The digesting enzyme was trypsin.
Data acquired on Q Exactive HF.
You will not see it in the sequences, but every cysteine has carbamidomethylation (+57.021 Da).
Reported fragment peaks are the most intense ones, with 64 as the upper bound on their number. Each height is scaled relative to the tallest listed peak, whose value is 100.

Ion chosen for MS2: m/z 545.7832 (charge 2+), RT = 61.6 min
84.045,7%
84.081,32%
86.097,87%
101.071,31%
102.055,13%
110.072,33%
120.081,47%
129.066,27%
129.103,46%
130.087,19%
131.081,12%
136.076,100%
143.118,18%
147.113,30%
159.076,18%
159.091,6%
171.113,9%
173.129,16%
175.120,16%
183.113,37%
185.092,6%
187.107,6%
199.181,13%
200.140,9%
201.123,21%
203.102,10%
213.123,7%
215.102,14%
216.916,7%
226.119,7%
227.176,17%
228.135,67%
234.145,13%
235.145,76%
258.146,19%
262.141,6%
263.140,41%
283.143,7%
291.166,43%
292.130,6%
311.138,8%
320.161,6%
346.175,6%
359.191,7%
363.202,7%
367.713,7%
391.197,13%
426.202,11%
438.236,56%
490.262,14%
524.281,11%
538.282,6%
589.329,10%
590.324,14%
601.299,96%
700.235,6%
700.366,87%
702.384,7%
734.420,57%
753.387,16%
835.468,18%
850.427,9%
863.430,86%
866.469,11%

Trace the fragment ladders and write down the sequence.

Precursor neutral mass is 1089.552 Da (m/z 545.7832, charge state 2+).

With water plus a proton (19.018) as the starting point, the y ladder from the C-terminus reads:
y1 147.113: +128.095 = K
y2 234.145: +87.032 = S
y3 291.166: +57.021 = G
y4 438.236: +147.070 = F
y5 601.299: +163.063 = Y
y6 700.366: +99.067 = V
y7 863.430: +163.064 = Y
How far from the last y ion to MH+? 227.13 = a gap that may be A + R, or L/I + N, or Q + V (this step gives no order)

b series read N-terminus first; origin at a proton (1.007):
b ion 129.066: +128.059 = a gap that may be Q, or A + G (this step gives no order)
b ion 228.135: +99.069 = V
b ion 391.197: +163.062 = Y
b ion 490.262: +99.065 = V

From these steps alone: [128.059 Da]VYVYFGSK.

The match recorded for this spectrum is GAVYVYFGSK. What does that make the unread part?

128.059: GA, 128.059 by calculation
Its calculated mass is 1089.549 Da, and the precursor gives 1089.552.

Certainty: 99%
Ion assignments: Imm-Y (136.076), y5+ (601.299), y6+ (700.366), y7+ (863.430), int. VY-CO (235.145), b3+ (228.135), y4+ (438.236), Imm-F (120.081), y1-H2O+ (129.103), y3+ (291.166), int. VY (263.140), Imm-K-NH3 (84.081), a2+ (101.071), y1+ (147.113), b2+ (129.066), y1-NH3+ (130.087), int. AV-CO (143.118), b5+ (490.262), y2+ (234.145), b4+ (391.197), int. YVY (426.202), a3+ (200.140), int. AV (171.113), int. YF (311.138), a4+ (363.202), int. YF-CO (283.143), int. FGS (292.130)